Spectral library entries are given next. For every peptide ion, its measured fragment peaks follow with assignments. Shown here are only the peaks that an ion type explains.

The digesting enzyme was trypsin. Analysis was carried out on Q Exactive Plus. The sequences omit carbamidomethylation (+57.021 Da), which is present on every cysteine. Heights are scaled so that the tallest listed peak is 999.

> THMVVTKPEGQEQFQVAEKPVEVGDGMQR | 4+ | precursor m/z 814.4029
	1087.518 Th / 999 = y10
	239.113 Th / 756 = b2
	370.153 Th / 404 = b3
	491.238 Th / 317 = y4
	891.398 Th / 231 = y8
	663.288 Th / 194 = y6
	1229.591 Th / 190 = y22++
	469.221 Th / 189 = b4
	762.353 Th / 180 = y7
	230.149 Th / 166 = TK internal
	568.289 Th / 129 = b5
	1415.697 Th / 103 = y13
	1215.611 Th / 99 = y11
	231.115 Th / 92 = MV internal
	1344.656 Th / 90 = y12
	990.463 Th / 89 = y9
	544.264 Th / 85 = y10++
	870.916 Th / 65 = b15++
	669.345 Th / 64 = b6
	608.307 Th / 59 = y11++
	651.330 Th / 53 = b6-H2O
	326.169 Th / 52 = b6-H2O++
	276.134 Th / 50 = QF internal
	920.462 Th / 49 = b16++
	733.354 Th / 47 = b13++
	330.184 Th / 47 = MVV internal
	1116.537 Th / 47 = y20++
	806.884 Th / 43 = b14++
	431.231 Th / 42 = MVVT internal
	1514.759 Th / 42 = y14
	962.490 Th / 40 = y26+++
	895.952 Th / 36 = y16++ isotope
	606.268 Th / 35 = y5
	352.143 Th / 33 = b3-H2O
	1006.166 Th / 32 = y27+++
	708.351 Th / 31 = y13++
	441.224 Th / 28 = a4
	1070.501 Th / 27 = y10-NH3
	269.105 Th / 27 = HM internal
	412.180 Th / 25 = PEGQ internal
	895.447 Th / 23 = y16++
How sure: 99%

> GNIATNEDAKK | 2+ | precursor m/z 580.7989
	172.071 Th / 999 = b2
	86.097 Th / 905 = Imm-L/I
	876.436 Th / 891 = y8
	805.400 Th / 550 = y7
	285.155 Th / 302 = b3
	129.102 Th / 276 = y1-H2O
	155.045 Th / 188 = b2-NH3
	257.160 Th / 181 = a3
	346.242 Th / 131 = y3
	200.139 Th / 97 = AK internal
	275.208 Th / 92 = y2
	704.354 Th / 91 = y6
	858.427 Th / 87 = y8-H2O
	130.086 Th / 86 = y1-NH3
	84.081 Th / 78 = Imm-K-NH3
	147.113 Th / 65 = y1
	339.169 Th / 59 = b4-NH3
	989.523 Th / 57 = y9
	590.310 Th / 55 = y5
	461.272 Th / 49 = y4
How sure: 99%